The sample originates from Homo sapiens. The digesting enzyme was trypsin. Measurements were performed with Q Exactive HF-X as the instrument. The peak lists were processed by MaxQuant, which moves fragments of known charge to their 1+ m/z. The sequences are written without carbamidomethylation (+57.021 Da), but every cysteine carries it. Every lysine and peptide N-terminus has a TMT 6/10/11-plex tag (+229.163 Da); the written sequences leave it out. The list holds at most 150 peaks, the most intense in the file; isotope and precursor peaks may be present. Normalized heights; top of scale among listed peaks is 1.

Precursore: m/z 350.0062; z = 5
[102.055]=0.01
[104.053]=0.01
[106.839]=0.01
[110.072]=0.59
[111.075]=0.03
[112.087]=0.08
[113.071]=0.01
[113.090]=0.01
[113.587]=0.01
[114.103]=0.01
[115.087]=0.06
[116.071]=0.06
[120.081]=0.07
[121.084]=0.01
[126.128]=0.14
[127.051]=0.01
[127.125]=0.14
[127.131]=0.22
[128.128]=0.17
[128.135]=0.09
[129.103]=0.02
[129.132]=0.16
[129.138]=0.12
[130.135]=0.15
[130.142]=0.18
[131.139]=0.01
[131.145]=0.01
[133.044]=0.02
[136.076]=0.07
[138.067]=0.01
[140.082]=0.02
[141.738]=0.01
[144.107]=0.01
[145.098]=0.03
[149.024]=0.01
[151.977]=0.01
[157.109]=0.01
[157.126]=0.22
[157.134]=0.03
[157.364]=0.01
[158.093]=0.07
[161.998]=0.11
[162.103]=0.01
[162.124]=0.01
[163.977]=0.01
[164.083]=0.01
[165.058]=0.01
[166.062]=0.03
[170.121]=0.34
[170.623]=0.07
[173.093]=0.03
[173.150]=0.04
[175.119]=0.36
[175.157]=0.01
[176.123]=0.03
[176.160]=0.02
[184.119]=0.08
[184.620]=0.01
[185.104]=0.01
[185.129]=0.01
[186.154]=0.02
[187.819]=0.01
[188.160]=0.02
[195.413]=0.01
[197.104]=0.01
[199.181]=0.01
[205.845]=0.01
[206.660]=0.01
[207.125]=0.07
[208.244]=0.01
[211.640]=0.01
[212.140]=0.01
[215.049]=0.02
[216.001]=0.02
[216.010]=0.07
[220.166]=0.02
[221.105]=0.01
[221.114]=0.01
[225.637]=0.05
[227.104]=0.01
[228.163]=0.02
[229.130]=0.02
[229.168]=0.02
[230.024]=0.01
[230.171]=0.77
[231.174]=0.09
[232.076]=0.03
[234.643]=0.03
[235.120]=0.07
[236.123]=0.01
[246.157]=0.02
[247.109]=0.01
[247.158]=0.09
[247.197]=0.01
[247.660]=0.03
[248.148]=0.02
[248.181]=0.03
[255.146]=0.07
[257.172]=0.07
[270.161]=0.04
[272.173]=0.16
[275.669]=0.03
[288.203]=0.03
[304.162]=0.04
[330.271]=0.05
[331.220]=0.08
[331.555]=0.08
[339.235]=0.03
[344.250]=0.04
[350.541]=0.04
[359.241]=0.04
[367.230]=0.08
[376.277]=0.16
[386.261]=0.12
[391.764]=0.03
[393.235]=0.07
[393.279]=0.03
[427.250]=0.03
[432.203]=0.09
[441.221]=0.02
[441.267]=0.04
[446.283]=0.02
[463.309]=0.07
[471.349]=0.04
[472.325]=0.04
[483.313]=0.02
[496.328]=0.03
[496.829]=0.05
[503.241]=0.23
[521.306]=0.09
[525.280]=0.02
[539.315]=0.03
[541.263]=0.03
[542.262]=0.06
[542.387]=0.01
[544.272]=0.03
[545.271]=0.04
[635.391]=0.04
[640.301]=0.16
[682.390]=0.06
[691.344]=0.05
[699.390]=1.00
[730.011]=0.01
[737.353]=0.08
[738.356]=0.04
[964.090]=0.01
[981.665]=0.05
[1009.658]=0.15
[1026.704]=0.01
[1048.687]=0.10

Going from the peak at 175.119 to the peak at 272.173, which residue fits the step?
Taking the difference yields 97.054, in agreement with proline (P), residue mass 97.053.

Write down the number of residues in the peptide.
Peptide length = 11 residues.

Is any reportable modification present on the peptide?
None.

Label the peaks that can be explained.
imm. H	110.072
imm. H iso1	111.075
imm. R-NH3	112.087
imm. R-NH3 iso1	113.090
tag reporter	126.128
tag reporter	127.125
tag reporter	127.131
tag reporter	128.128
tag reporter	128.135
tag reporter	129.132
tag reporter	129.138
tag reporter	130.135
tag reporter	130.142
tag reporter	131.139
tag reporter	131.145
imm. C(cam)	133.044
y1-H2O	157.109
y1-NH3	158.093
y1	175.119
y1 iso1	176.123
b1(2+)	184.119
b1(2+) iso1	184.620
b2-H2O(2+)	225.637
tag ion	230.171
tag ion iso1	231.174
b2(2+)	234.643
y2-NH3	255.146
b3(2+)	270.161
y2	272.173
a1	339.235
b1	367.230
y3	432.203
b5-H2O(2+)	496.328
y4	503.241
b3-H2O	521.306
b3	539.315
internal-ALK	542.387
y5	640.301
y6	737.353
y6 iso1	738.356
a5	981.665
b5	1009.658

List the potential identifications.
  HTALKPHACPR 0.99

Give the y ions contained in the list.
y1, y2, y3, y4, y5 and y6.

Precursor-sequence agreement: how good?
Computed m/z 350.0058, giving +1.2 ppm error.

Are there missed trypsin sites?
No.